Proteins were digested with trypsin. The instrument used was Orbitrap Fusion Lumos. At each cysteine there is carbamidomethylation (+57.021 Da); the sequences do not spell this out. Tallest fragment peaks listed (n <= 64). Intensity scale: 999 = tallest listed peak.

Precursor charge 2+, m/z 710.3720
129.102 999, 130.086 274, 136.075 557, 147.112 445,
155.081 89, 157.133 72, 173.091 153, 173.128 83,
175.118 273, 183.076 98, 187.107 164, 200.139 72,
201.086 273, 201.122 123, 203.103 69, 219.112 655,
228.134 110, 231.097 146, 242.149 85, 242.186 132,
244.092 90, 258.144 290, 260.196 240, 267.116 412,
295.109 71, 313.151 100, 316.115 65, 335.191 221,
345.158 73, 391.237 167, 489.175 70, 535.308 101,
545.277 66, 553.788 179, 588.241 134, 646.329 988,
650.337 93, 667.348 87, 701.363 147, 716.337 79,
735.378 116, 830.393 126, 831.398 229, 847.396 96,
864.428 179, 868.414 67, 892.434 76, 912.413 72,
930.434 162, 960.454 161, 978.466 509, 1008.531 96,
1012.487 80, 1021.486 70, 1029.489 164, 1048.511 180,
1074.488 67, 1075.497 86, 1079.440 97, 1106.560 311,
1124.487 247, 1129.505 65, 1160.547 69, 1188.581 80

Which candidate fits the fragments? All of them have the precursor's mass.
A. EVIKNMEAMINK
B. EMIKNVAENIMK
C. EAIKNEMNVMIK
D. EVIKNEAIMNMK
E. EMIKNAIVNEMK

C

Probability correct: 0.99
Peaks accounted for: y1-H2O at 129.102, y1-NH3 at 130.086, y1 at 147.112, a2 at 173.091, b2-H2O at 183.076, b2 at 201.086, y2-H2O at 242.186, y2 at 260.196, internal MNV at 345.158, y3 at 391.237, internal NEMN at 489.175, y9-NH3²⁺ at 545.277, y9²⁺ at 553.788, b6-H2O at 667.348, p-H2O²⁺ at 701.363, y6 at 735.378, y7-NH3 at 847.396, y7 at 864.428, b8-H2O at 912.413, b8 at 930.434, y8-H2O at 960.454, y8 at 978.466, b9-NH3 at 1012.487, b9 at 1029.489, y9 at 1106.560, b10 at 1160.547